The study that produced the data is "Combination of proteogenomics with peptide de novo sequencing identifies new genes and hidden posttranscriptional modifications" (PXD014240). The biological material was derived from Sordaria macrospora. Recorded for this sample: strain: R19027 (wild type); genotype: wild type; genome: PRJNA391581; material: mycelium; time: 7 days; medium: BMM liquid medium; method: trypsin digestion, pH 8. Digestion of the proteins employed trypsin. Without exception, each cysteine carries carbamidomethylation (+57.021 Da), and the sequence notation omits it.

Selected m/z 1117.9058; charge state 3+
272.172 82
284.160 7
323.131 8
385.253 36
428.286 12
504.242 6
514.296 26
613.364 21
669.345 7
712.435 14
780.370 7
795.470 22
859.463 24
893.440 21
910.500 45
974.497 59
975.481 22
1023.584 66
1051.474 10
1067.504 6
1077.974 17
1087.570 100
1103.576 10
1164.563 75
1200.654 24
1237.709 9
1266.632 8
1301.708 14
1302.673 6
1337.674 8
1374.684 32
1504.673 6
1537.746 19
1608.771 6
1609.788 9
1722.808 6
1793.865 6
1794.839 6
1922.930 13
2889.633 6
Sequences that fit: {"DGVPVSPFHDIPLYANAEQTILN(+0.98)M(+15.99)VVEIPR": "99%"}
Modified residues: deamidation on N23 and oxidation on M24
Elemental formula: C151H235N37O47S
Error: +2.9 ppm
Matched intensity: 83%
Cleavages seen: 18 of 29
From protein: Inorganic pyrophosphatase (SMACR_00229, A0A8S9A903)
Protein's organism: Sordaria macrospora
Neutral mass: 3350.696 Da
Order taken from the database: D1-D10, P12-L13, P29-R30
Fragment ions: y(2) 272.172 | int(PVS) 284.160 | y(3) 385.253 | y(4) 514.296 | y(5) 613.364 | y(6) 712.435 | y(7)-CH4SO 795.470 | y(7) 859.463 | y(8)-CH4SO 910.500 | y(8) 974.497 | y(9)-CH4SO 1023.584 | b(10) 1051.474 | b(20)-H2O++ 1067.504 | y(9) 1087.570 | b(11) 1164.563 | y(10) 1200.654 | y(11)-CH4SO 1237.709 | y(11) 1301.708 | b(13) 1374.684 | b(14) 1537.746 | b(15) 1608.771 | b(15) iso1 1609.788 | b(16) 1722.808 | b(17) 1793.865 | b(18) 1922.930